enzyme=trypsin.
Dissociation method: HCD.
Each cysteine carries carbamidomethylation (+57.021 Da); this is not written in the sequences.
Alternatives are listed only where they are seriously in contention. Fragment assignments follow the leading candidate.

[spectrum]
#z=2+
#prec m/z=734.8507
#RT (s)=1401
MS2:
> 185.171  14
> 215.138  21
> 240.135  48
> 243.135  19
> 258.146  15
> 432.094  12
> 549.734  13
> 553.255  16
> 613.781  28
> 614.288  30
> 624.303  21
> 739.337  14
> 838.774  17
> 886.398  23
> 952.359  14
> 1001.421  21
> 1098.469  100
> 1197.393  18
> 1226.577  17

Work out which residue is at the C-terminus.
Lysine (K)

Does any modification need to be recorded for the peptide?
The answer is no.

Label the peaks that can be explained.
| m/z | ion |
|---|---|
| 553.255 | y4 |
| 624.303 | y5 +A |
| 739.337 | y6 +D |
| 886.398 | y7 +F |
| 1001.421 | y8 +D |
| 1098.469 | y9 +P |
| 549.734 | y9++ |
| 1226.577 | y10 +K |
| 613.781 | y10++ |
| 243.135 | b2 +IE |
| 258.146 | y2-H2O |
| 215.138 | a2 |
| 614.288 | y10++ isotope |

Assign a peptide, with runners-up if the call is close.
IEKPDFDAYNEK
Estimated confidence: 99%

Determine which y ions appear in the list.
y4, y5, y6, y7, y8, y9 and y10.